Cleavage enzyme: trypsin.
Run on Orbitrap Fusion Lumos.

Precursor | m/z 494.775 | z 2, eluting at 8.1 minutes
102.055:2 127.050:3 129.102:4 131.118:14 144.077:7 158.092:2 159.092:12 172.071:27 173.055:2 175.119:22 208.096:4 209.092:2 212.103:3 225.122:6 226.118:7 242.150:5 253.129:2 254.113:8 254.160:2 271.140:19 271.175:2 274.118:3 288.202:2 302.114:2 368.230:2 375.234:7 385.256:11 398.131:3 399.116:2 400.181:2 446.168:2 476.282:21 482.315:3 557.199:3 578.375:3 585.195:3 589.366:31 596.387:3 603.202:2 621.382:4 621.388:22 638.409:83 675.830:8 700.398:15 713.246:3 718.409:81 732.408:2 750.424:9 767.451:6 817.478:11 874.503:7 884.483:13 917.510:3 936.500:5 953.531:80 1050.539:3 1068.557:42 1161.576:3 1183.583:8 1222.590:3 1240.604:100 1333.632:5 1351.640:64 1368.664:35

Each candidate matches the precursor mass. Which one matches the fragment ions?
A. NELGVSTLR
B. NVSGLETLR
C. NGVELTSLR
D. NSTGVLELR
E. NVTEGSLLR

Answer: C
The counts of b and y ions that match are 4 for A, 3 for B, 11 for C, 3 for D and 3 for E.

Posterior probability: 99%
Ions assigned: 102.055: Imm-E, 144.077: a2+, 158.092: y1-NH3+, 172.071: b2+, 175.119: y1+, 253.129: b3-H2O+, 254.113: b3-NH3+, 271.140: b3+, 271.175: y2-NH3+, 288.202: y2+, 375.234: y3+, 400.181: b4+, 476.282: y4+, 589.366: y5+, 700.398: y6-H2O+, 718.409: y6+, 817.478: y7+, 874.503: y8+